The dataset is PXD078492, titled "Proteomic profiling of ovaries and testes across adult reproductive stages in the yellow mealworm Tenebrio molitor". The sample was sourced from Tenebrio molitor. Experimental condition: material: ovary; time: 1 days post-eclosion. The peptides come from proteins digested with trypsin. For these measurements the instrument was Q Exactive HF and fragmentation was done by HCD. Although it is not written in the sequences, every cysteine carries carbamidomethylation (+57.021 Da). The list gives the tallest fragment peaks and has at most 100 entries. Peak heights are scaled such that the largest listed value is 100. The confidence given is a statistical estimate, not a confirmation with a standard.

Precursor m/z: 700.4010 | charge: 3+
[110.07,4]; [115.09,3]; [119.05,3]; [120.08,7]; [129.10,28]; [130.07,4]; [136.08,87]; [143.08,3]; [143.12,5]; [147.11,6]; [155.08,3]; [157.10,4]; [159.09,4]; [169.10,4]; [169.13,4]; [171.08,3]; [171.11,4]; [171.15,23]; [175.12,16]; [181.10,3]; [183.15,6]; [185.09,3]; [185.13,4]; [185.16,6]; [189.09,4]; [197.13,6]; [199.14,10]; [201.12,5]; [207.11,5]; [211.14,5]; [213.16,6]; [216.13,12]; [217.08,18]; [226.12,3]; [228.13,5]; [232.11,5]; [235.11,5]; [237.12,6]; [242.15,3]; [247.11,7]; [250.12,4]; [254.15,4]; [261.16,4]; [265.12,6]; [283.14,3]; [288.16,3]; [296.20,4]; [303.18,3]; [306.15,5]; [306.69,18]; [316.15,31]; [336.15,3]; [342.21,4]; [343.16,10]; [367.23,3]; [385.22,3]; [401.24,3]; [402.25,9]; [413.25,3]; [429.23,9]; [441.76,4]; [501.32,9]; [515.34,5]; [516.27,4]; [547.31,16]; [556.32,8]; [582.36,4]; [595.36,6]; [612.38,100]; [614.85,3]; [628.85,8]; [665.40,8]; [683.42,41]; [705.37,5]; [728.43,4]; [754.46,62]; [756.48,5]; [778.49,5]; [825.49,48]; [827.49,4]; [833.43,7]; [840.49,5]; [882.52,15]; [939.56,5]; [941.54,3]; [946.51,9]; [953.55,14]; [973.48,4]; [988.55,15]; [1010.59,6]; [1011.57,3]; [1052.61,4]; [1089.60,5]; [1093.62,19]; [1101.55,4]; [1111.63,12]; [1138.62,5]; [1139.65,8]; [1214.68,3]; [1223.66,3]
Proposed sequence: TDVISKPVVATYAAAPIVQR (confidence 0.99)
Modifications: none; Mass error: +1.2 ppm; Protein match: Uncharacterized protein (GEV33_003184, A0A8J6LNR8); Protein positions: 50-69; Observed mass: 2098.181 Da; Stretches of unproven order: T1-D2, P7-V8, P16-I17
Peak assignments: 612.38 [y5]; 136.08 [imm(Y)]; 754.46 [y7]; 825.49 [y8]; 683.42 [y6]; 316.15 [b3]; 171.15 [internal VV-CO]; 1093.62 [b11-H2O]; 217.08 [b2]; 306.69 [y5++]; 547.31 [b11-H2O++]; 175.12 [y1]; 988.55 [y9]; 216.13 [internal SK]; 1111.63 [b11]; 199.14 [internal VV]; 402.25 [y3]; 429.23 [b4]; 628.85 [b12-H2O++]; 556.32 [b11++]; 247.11 [internal TY-H2O]; 183.15 [internal PI-CO]; 265.12 [internal TY]; 1010.59 [b10]; 213.16 [internal VI]; 237.12 [internal TY-CO]; 197.13 [internal PV]; 185.16 [internal VI-CO]; 595.36 [y5-NH3]; 840.49 [b8]; 207.11 [internal YA-CO]; 939.56 [b9]; 1089.60 [y10]; 228.13 [internal VQ]; 211.14 [internal PI]; 306.15 [internal YAA]; 143.12 [internal VA-CO]; 235.11 [internal YA]; 201.12 [internal IS]; 189.09 [a2]; 296.20 [internal PVV]; 516.27 [b5]; 169.13 [internal PV-CO]; 171.11 [internal VA]; 342.21 [y6++]; 169.10 [internal AP]; 728.43 [y14++]; 288.16 [a3]; 143.08 [internal AA]; 401.24 [a4]; 336.15 [internal ATY]; 115.09 [internal AA-CO]; 413.25 [y8++]; 367.23 [internal PVVA]; 385.22 [y3-NH3]; 303.18 [y2]